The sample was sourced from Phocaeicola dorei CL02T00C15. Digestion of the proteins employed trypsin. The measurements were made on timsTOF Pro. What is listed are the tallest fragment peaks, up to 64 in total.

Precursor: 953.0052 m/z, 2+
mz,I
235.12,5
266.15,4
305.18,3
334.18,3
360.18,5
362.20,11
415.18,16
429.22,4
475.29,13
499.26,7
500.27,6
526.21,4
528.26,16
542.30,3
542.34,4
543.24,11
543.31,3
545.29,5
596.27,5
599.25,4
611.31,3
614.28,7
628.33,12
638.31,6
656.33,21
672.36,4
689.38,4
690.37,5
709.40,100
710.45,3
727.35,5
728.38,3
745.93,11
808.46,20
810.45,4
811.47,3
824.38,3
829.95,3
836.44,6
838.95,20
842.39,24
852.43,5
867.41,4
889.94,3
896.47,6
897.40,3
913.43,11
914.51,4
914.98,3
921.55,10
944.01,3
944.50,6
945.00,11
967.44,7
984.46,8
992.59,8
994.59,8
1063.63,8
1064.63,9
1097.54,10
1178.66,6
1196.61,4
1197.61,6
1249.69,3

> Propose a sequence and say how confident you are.
IDGELQADAALVPHIGASK
Match confidence: confident

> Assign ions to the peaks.
* 305.18 = y3
* 362.20 = y4
* 475.29 = y5
* 709.40 = y7
* 808.46 = y8
* 921.55 = y9
* 992.59 = y10
* 1063.63 = y11
* 1178.66 = y12
* 1249.69 = y13
* 689.38 = y14^2
* 745.93 = y15^2
* 810.45 = y16^2
* 838.95 = y17^2
* 896.47 = y18^2
* 415.18 = b4
* 528.26 = b5
* 656.33 = b6
* 727.35 = b7
* 842.39 = b8
* 913.43 = b9
* 984.46 = b10
* 1097.54 = b11
* 1196.61 = b12
* 836.44 = b17^2
* 829.95 = y17-H2O^2
* 638.31 = b6-H2O
* 824.38 = b8-H2O
* 967.44 = b10-NH3
* 500.27 = a5
* 628.33 = a6
* 944.01 = precursor-H2O^2
* 944.50 = precursor-NH3^2
* 235.12 = int PH
* 945.00 = precursor-NH3^2 iso1
* 1064.63 = y11 iso1
* 1197.61 = b12 iso1

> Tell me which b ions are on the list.
b4, b5, b6, b7, b8, b9, b10, b11, b12 and b17.

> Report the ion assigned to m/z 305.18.
For m/z 305.18, the assignment is y3: the last 3 residues (ASK), charge 1+.

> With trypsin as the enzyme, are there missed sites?
None present.